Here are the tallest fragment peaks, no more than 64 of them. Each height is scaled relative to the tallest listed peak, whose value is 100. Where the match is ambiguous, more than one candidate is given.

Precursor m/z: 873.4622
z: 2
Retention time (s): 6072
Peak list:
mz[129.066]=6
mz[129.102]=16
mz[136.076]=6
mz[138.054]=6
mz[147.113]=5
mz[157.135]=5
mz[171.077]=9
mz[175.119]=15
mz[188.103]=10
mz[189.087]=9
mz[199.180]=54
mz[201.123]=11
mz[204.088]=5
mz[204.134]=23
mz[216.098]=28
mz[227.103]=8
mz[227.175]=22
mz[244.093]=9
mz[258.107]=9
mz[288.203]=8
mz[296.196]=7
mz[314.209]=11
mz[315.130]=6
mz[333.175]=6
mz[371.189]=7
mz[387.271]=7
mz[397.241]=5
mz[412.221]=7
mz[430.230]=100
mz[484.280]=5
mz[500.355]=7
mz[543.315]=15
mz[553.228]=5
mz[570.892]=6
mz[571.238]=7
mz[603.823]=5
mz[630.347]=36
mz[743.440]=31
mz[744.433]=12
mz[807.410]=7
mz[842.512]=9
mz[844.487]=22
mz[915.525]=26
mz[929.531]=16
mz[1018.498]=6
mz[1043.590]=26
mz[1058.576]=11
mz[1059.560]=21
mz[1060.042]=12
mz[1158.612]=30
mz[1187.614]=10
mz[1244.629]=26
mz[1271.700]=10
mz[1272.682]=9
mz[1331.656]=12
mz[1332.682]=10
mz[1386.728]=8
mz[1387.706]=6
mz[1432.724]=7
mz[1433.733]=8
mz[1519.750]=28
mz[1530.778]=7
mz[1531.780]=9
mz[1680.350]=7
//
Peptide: ILSTSGEESVISLPEGK
Estimated confidence: confident, 99%
Competing matches: none found
Formula: C75H128N18O29; Calculated monoisotopic mass: 1744.9095 Da; Matched intensity: 56%; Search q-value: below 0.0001
Fragment annotation:
129.10 → y1-H2O
147.11 → y1
171.08 → internal-ST-H2O
189.09 → internal-ST
199.18 → a2
201.12 → internal-LS
204.13 → y2
227.10 → internal-PE
227.18 → b2
296.20 → b3-H2O
314.21 → b3
333.18 → y3
397.24 → b4-H2O
412.22 → y4-H2O
430.23 → y4
484.28 → b5-H2O
543.32 → y5
630.35 → y6
743.44 → y7
929.53 → y9
1058.58 → y10
1187.61 → y11
1244.63 → y12
1331.66 → y13
1432.72 → y14
1433.73 → y14 M+1
1519.75 → y15
Probable second peptide in the scan: NTGSDLDQATNELVIR, 2+, precursor 873.44. Ions: y1 175.12, b2 216.10, y2 288.20, y3 387.27, y4 500.36, y7 844.49, y8 915.53, y9 1043.59, y10 1158.61, y11 1271.70, y12 1386.73, y14 1530.78

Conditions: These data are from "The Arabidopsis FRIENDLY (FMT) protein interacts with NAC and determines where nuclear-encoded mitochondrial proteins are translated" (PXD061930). Sampled organism(s): Arabidopsis thaliana. Cleavage enzyme: trypsin. The measurements were made on Q Exactive Plus.